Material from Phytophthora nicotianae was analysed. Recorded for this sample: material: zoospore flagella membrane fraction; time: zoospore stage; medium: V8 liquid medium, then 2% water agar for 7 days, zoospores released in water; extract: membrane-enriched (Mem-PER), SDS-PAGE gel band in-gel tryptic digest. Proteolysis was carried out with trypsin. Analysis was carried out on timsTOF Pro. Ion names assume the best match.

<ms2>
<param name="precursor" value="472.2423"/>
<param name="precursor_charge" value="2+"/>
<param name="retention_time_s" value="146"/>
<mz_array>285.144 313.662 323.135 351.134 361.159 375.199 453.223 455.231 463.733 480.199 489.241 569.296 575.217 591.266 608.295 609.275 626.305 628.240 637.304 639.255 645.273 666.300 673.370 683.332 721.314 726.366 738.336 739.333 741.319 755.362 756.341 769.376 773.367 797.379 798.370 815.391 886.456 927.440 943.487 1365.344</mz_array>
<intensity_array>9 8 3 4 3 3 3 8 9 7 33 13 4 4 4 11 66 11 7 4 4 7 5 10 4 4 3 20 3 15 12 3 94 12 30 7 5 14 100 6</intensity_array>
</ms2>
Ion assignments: {"375.199": "y3 +NNK", "489.241": "y4 +N", "626.305": "y5 +H", "773.367": "y6 +F", "886.456": "y7 +I", "285.144": "b5++", "683.332": "b6 +N", "797.379": "b7 +N", "609.275": "y5-NH3", "756.341": "y6-NH3", "666.300": "b6-NH3", "769.376": "a7", "463.733": "precursor-NH3++", "480.199": "int(HNNN)"}
Plausible peptides:
#1 GIFHNNNK 99%
Modified residues: none; Chemical formula: C41H62N14O12; Monoisotopic mass: 942.4672 Da; Mass error: +3.1 ppm; Backbone bonds with an ion: 7 of 7; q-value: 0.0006